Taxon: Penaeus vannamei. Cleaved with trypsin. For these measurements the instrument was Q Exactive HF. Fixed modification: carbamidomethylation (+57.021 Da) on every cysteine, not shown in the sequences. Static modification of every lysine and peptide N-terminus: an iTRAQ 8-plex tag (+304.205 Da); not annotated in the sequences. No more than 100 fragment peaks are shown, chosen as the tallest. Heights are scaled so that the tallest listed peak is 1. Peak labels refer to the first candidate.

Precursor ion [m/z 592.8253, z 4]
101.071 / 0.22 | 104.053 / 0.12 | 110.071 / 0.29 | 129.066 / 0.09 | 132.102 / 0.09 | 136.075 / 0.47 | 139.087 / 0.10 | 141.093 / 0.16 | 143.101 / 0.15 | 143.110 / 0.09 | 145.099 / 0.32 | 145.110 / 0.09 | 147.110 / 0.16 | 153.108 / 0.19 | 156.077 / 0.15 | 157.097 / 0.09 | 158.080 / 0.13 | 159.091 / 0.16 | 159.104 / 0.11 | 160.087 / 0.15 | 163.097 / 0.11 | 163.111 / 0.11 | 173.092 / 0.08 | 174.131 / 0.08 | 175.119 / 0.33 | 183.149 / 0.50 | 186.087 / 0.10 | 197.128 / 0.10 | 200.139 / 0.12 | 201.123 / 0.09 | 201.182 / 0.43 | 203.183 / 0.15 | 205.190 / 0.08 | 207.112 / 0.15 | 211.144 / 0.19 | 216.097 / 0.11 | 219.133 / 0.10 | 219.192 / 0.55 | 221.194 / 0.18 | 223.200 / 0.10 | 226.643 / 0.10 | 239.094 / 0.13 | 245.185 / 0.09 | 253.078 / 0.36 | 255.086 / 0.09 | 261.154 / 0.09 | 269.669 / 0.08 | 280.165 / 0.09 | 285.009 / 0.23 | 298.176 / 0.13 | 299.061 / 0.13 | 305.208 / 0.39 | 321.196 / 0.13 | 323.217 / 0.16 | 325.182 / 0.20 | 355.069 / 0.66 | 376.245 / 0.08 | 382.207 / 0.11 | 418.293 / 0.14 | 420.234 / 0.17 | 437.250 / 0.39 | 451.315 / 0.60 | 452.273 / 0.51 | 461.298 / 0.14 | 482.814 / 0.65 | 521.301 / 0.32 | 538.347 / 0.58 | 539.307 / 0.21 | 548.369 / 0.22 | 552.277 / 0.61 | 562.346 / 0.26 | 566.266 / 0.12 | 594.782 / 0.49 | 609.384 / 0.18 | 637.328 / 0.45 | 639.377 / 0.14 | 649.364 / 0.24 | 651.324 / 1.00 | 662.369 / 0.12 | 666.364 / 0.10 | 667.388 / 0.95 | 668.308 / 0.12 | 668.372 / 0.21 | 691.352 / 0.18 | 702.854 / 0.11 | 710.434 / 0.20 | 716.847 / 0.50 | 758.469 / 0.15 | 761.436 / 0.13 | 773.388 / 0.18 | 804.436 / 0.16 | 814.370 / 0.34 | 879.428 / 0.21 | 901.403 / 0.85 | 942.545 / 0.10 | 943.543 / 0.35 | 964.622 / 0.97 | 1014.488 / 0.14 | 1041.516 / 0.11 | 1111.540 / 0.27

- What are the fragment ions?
  451.315 is y(1) +K, 538.347 is y(2) +S, 609.384 is y(3) +A, 710.434 is y(4) +T, 420.234 is b(1) +D, 566.266 is b(7)^2+, 594.782 is b(8)^2+ +G, 651.324 is b(9)^2+ +L, 716.847 is b(10)^2+ +M, 773.388 is b(11)^2+ +L, 668.372 is y(10)-17^2+, 101.071 is imm. Q, 104.053 is imm. M, 110.071 is imm. H

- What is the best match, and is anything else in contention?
  DMQLSHDGLMLITASK, firm, 99%